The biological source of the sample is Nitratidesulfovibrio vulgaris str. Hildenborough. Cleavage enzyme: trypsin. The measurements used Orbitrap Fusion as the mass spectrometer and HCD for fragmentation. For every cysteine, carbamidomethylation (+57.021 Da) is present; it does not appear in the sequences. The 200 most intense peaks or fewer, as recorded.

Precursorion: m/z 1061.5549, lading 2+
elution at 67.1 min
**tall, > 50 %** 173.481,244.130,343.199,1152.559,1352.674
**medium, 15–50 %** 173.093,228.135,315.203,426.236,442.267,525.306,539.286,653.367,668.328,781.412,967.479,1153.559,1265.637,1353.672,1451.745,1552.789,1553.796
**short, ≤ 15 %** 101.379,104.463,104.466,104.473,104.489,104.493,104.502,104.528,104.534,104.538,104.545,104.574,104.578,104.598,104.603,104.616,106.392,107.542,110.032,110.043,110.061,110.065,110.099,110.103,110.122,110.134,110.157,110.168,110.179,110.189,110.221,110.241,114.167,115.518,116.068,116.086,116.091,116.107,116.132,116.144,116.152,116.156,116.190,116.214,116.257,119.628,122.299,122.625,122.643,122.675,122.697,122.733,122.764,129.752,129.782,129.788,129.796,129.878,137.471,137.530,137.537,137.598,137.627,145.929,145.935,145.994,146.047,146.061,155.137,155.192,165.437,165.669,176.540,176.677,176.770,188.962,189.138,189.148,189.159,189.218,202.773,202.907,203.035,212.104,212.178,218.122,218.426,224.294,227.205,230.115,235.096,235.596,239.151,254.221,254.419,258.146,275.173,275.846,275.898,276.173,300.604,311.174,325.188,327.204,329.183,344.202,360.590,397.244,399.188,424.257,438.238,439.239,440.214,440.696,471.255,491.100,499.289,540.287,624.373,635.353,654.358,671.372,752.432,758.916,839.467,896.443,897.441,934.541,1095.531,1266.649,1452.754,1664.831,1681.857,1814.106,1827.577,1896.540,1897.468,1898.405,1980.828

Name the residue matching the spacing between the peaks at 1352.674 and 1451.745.
Observed 99.071, residue mass 99.068, matched to valine (V).

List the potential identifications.
TAAVVQTVSLGQADIETYQK (prob. 0.99)

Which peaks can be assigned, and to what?
mz,ion
173.093,b2
212.104,int. QT-H2O
228.135,int. VQ
230.115,int. QT
244.130,b3
258.146,y2-NH3
275.173,y2
311.174,int. VQT-H2O
315.203,a4
325.188,b4-H2O
327.204,int. VVQ
329.183,int. VQT
343.199,b4
344.202,b4 iso1
424.257,b5-H2O
438.238,y3
439.239,y3 iso1
442.267,b5
539.286,y4
540.287,y4 iso1
653.367,b7-H2O
668.328,y5
671.372,b7
752.432,b8-H2O
781.412,y6
839.467,b9-H2O
896.443,y7
897.441,y7 iso1
967.479,y8
1095.531,y9
1152.559,y10
1153.559,y10 iso1
1265.637,y11
1266.649,y11 iso1
1352.674,y12
1353.672,y12 iso1
1451.745,y13
1452.754,y13 iso1
1552.789,y14
1553.796,y14 iso1

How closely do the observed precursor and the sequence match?
The error is -0.1 ppm relative to the theoretical m/z of 1061.5550.

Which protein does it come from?
Uncharacterized protein (DVU_0266, Q72FE8), residues 144 to 163.